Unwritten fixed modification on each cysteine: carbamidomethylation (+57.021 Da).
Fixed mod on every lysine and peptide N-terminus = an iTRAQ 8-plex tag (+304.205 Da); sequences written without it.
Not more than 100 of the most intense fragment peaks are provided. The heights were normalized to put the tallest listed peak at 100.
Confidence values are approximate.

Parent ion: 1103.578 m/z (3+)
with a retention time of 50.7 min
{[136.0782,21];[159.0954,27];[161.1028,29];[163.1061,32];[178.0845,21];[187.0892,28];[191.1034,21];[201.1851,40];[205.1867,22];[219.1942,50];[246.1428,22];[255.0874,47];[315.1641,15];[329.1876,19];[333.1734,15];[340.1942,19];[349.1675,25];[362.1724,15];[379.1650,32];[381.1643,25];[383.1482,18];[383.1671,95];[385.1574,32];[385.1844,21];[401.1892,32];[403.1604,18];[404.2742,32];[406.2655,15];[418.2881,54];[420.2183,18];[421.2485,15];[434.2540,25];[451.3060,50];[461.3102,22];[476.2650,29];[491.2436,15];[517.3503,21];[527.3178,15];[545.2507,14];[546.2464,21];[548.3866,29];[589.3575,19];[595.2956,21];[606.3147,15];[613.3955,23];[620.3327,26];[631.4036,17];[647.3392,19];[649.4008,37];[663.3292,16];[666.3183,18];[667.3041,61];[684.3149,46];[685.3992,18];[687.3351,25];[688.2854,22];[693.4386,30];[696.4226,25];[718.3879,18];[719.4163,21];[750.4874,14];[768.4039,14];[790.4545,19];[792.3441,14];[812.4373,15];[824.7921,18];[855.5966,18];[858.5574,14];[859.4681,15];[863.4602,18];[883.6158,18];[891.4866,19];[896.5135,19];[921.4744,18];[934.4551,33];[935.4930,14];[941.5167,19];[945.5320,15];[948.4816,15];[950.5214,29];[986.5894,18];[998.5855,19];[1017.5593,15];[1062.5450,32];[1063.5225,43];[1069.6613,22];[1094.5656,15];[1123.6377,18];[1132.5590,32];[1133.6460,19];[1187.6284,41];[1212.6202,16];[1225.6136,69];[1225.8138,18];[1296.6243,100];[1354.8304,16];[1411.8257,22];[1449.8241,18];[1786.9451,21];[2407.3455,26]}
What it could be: {"RPLVLWLN(+0.98)GGPGCSSIAYGASEEIGPFR": "40%"}
Fragment annotation:
| m/z | ion |
|---|---|
| 136.08 | imm Y |
| 461.31 | b1+ |
| 476.27 | y4+ |
| 649.40 | b8++ |
| 718.39 | y6+ |
| 863.46 | b13++ |
| 883.62 | b5+ |
| 934.46 | y8+ |
| 941.52 | b15-H2O++ |
| 950.52 | b15++ |
| 1069.66 | b6+ |
| 1296.62 | y12+ |
| 1354.83 | b9+ |
| 1411.83 | b10+ |

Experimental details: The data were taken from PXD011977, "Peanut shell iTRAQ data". The biological source of the sample is Arachis hypogaea. Experimental condition: run type: fraction series; material: shell; extract: high-pH reversed-phase peptide fraction; itraq channels: mixed treatment conditions. The protease here was trypsin. Instrument = TripleTOF 5600.